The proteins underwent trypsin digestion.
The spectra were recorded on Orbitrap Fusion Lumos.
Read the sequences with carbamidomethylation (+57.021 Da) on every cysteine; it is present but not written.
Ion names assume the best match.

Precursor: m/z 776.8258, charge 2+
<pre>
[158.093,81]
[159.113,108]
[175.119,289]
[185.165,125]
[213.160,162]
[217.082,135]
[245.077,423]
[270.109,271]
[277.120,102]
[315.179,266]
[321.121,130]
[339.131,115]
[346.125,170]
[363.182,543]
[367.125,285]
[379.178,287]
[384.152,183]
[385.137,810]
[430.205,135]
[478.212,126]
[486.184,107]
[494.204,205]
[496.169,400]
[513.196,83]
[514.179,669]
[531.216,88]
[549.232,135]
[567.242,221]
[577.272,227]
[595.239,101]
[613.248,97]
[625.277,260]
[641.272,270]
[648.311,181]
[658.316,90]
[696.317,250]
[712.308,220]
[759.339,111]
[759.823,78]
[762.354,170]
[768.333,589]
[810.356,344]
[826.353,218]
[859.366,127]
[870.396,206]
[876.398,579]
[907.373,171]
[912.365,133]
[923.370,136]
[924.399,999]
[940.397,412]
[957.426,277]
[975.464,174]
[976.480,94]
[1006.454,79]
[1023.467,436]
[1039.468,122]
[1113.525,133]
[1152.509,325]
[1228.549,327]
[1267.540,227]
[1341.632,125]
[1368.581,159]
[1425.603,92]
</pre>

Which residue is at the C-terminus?
R = arginine.

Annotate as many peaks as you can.
b5 = 514.179 | y8-64 = 876.398 | y8 = 940.397 | b5-18 = 496.169 | y1 = 175.119 | y3 = 379.178 | y5 = 641.272 | y3-64 = 315.179 | y5-64 = 577.272 | y6 = 712.308 | y7 = 826.353 | y4 = 494.204 | y6-64 = 648.311 | y9-64 = 975.464 | y7-64 = 762.354 | y8-17 = 923.370 | y4-64 = 430.205 | b9 = 912.365 | y9 = 1039.468 | a5 = 486.184 | b6-18 = 595.239 | b6 = 613.248 | y1-17 = 158.093

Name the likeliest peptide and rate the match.
1. [Gln->pyro-Glu]-QATDDVNNAFDGM[Oxidation]R	very high, 99%